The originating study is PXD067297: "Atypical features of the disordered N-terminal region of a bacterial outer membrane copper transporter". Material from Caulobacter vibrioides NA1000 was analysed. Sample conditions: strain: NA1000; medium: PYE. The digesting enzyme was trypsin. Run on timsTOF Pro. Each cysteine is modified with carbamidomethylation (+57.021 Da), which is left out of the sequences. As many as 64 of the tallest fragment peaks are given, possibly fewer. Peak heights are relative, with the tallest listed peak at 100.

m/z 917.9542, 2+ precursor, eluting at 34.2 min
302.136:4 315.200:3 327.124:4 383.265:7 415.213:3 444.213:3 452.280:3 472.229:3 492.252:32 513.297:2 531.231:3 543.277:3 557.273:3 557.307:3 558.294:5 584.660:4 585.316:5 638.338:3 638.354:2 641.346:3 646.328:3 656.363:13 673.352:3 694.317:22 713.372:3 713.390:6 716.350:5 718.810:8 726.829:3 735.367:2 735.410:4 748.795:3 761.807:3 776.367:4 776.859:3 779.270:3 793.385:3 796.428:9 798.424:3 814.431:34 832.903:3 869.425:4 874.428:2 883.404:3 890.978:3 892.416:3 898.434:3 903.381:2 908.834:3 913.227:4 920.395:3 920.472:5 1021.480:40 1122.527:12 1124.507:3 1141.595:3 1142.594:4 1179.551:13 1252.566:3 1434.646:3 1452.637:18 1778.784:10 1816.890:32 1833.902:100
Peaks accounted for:
y4	492.252
y6	694.317
y7	793.385
y9	1021.480
y10	1122.527
y11	1179.551
y14	1452.637
y14^2+	726.829
y15^2+	776.367
y16^2+	832.903
b4	383.265
b7	656.363
b8	713.390
b9	814.431
b12	1141.595
y14-H2O	1434.646
b7-H2O	638.354
b9-H2O	796.428
VSD internal	302.136
b12 M+1	1142.594
Peptide matches:
  VALVSDAGTPMVSDPGYR: 99%
Mods: none
Monoisotopic mass: 1833.8931 Da
Mass error: +0.4 ppm
Intensity explained: 46%
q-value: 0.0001
Source protein: Ribosomal RNA small subunit methyltransferase I (rsmI, A0A0H3C5A7)
Protein positions: 92-109
Species: Caulobacter vibrioides